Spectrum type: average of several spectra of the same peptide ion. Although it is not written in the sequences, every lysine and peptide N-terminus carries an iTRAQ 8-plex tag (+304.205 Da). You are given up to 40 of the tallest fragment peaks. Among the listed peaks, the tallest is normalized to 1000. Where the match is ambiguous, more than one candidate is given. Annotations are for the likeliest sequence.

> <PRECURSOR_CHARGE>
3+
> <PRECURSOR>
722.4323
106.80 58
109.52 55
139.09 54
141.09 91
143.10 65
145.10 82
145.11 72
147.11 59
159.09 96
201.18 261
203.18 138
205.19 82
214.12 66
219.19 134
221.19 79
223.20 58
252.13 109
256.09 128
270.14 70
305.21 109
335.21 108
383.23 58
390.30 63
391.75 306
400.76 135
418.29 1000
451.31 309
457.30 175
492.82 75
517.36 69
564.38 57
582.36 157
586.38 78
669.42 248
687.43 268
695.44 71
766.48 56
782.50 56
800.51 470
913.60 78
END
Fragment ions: 451.31: y1 +K, 582.36: y2 +M, 695.44: y3 +L, 766.48: y4 +A, 418.29: b1 +I, 586.38: b3 +PA, 687.43: b4 +T, 800.51: b5 +L, 913.60: b6 +I, 669.42: b4-H2O, 782.50: b5-H2O, 390.30: a1, 214.12: int. AAA, 252.13: int. PAT-H2O, 270.14: int. PAT, 383.23: int. PATL, 305.21: intact tag
Peptide: IPATLIADSAAAALMK, 99%
Formula: C83[13C]14H169N23[15N]2O27S
Intensity explained: 57%
Bonds covered: 9 of 15
Protein match: Methylthioribose-1-phosphate isomerase (At2g05830, Q9ZUG4)
Protein positions: 226-241
Organism: Arabidopsis thaliana
Stretches of unproven order: P2-A3, A7-A12

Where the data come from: The sample was prepared from Arabidopsis thaliana. Which fragmentation method? HCD.